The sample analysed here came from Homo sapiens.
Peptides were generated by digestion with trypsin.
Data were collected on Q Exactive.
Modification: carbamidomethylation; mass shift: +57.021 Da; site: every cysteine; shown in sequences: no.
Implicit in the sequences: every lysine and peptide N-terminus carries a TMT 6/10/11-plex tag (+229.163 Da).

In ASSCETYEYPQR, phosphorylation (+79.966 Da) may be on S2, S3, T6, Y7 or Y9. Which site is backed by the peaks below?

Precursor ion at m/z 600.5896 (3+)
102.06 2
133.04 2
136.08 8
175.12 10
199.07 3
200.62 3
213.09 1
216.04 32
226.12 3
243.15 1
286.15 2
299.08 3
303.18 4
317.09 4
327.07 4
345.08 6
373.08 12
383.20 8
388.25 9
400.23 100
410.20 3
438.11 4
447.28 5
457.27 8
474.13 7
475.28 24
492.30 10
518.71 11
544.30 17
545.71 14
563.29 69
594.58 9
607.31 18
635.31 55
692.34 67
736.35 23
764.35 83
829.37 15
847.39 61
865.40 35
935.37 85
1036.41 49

Modification at Y7 explains b(6) at 865.40 and y(6) at 935.37; modification at T6 does not. y(4) at 563.29 and y(5) at 692.34 can be explained by Y7 but not by Y9. Supporting ion data: b(4) at 635.31, b(5) at 764.35 and y(6) at 935.37. Fit: Y7, not S3. The residue carrying it is Y7: ASSCETY(+79.97)EYPQR.

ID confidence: almost certain
Interpreted peaks: {"175.12": "y(1)", "303.18": "y(2)", "400.23": "y(3)", "200.62": "y(3)²⁺", "563.29": "y(4)", "692.34": "y(5)", "935.37": "y(6)", "1036.41": "y(7)", "518.71": "y(7)²⁺", "475.28": "b(3)", "635.31": "b(4)", "764.35": "b(5)", "865.40": "b(6)", "286.15": "y(2)-NH3", "383.20": "y(3)-NH3", "457.27": "b(3)-H2O", "847.39": "b(6)-H2O", "447.28": "a(3)", "607.31": "a(4)", "736.35": "a(5)", "594.58": "precursor-H2O³⁺", "226.12": "PQ internal", "317.09": "TY(+79.97)-CO internal", "327.07": "TY(+79.97)-H2O internal", "345.08": "TY(+79.97) internal", "373.08": "Y(+79.97)E internal", "474.13": "ETY(+79.97) internal", "102.06": "immonium E", "133.04": "immonium C(cam)", "136.08": "immonium Y", "216.04": "immonium Y(ph)"}